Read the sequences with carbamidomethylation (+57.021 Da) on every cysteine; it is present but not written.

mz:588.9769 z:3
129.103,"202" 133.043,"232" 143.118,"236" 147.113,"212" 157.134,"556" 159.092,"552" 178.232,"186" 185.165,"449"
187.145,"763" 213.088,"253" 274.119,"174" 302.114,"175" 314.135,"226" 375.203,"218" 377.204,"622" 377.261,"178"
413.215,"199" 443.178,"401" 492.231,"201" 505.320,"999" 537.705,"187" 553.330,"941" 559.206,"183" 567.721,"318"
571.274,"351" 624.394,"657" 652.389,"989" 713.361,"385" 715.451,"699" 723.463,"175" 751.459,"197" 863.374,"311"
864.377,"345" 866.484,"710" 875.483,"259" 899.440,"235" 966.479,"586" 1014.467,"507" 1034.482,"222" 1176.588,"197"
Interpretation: R(+6)TIQFVDWCPTGFK(+4) [99%]
Elemental formula: C75[13C]6H115[2H]4N21O21S
Explained intensity: 45%
Bond coverage: 7 of 13
Measured neutral mass: 1763.909 Da
Assigned peaks: 505.320 = b4, 652.389 = b5, 553.330 = y5, 866.484 = b7, 624.394 = a5, 159.092 = imm W, 1014.467 = y8, 713.361 = y6, 899.440 = y7, 133.043 = imm C(cam), 375.203 = internal-QFV, 751.459 = b6, 377.261 = b3, 723.463 = a6

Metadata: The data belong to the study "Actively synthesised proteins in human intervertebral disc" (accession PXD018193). Species: Homo sapiens. Proteolytic enzyme: trypsin. These are HCD spectra acquired on Orbitrap Fusion Lumos.